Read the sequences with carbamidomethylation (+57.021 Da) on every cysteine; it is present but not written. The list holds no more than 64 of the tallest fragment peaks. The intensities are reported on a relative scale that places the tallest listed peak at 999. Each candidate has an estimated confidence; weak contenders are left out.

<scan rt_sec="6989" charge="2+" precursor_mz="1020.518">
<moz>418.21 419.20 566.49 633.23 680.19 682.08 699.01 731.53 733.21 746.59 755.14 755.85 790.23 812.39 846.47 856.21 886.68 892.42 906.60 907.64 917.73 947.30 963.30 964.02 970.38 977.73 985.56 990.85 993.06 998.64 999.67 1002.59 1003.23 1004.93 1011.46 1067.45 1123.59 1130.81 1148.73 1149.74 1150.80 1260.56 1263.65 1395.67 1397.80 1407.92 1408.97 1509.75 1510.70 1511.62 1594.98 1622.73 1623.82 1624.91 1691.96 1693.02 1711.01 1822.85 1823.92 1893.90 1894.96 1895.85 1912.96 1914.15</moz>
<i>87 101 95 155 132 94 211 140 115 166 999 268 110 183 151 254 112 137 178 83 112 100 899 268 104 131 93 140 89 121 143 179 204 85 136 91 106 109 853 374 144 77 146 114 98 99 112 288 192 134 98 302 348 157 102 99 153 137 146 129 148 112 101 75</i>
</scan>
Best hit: DITSDTSGDYRNALLSLAK
Est. probability: 99%
Calculated monoisotopic mass: 2039.0171 Da | Share of listed intensity explained: 56% | Residues whose order the peaks leave open: S7-G8, R11-A13, S16-L17
Peak assignments: 418.21 (y4), 985.56 (y9), 1148.73 (y10 +Y), 1263.65 (y11 +D), 755.14 (y14 2+ +TSG), 1623.82 (y15 +D), 1711.01 (y16 +S), 856.21 (y16 2+), 906.60 (y17 2+ +T), 963.30 (y18 2+ +I), 633.23 (b6), 892.42 (b9 +SGD), 699.01 (b13 2+), 1509.75 (b14 +L), 1622.73 (b15 +L), 1822.85 (b17 +SL), 1893.90 (b18 +A), 1011.46 (precursor-H2O 2+), 1149.74 (y10 isotope), 1510.70 (b14 isotope), 1624.91 (y15 isotope), 1823.92 (b17 isotope), 1894.96 (b18 isotope)

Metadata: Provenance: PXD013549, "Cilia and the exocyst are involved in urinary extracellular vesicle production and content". In terms of species, the sample is from Canis lupus familiaris. Sample conditions: strain: MDCK; material: extracellular vesicles from conditioned medium; medium: MEM with 5% exosome-depleted FBS; extract: ultracentrifugation pellet, tryptic digest. Proteolytic enzyme: trypsin. MS/MS acquired on LTQ Orbitrap Elite. Fragment masses are of low resolution, good to about 0.5 m/z.